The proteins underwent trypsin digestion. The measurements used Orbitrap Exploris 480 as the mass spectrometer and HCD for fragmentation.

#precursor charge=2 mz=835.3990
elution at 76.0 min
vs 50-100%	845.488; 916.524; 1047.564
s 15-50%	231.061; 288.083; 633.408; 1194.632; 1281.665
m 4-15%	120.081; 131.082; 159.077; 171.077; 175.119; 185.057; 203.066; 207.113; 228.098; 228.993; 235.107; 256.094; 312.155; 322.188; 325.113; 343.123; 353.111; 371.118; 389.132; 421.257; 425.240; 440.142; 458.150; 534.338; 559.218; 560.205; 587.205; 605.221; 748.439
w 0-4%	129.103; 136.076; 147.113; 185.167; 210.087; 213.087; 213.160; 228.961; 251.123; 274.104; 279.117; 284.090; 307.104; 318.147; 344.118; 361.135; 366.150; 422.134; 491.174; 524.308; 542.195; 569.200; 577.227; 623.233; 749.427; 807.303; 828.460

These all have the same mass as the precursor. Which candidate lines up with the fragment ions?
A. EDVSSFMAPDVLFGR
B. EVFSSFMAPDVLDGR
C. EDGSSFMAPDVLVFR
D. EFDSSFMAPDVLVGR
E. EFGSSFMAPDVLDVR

Candidate C, EDGSSFMAPDVLVFR. The matched b and y ions number 1 for A, 1 for B, 13 for C, 1 for D and 1 for E.

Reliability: almost certain
Peaks accounted for: 845.488 y7, 916.524 y8, 1047.564 y9, 1194.632 y10, 633.408 y5, 1281.665 y11, 120.081 immonium F, 175.119 y1, 458.150 b5-H2O, 371.118 b4-H2O, 389.132 b4, 312.155 internal PDV, 605.221 b6-H2O, 322.188 y2, 534.338 y4, 235.107 internal SF, 207.113 internal SF-CO, 425.240 internal PDVL, 421.257 y3, 748.439 y6, 623.233 b6, 251.123 internal FM-CO, 213.087 internal PD, 524.308 internal PDVLV, 274.104 a3, 366.150 internal SFM, 361.135 a4, 185.167 internal VL-CO, 213.160 internal VL, 807.303 b8-H2O, 828.460 y7-NH3, 279.117 internal FM, 284.090 b3-H2O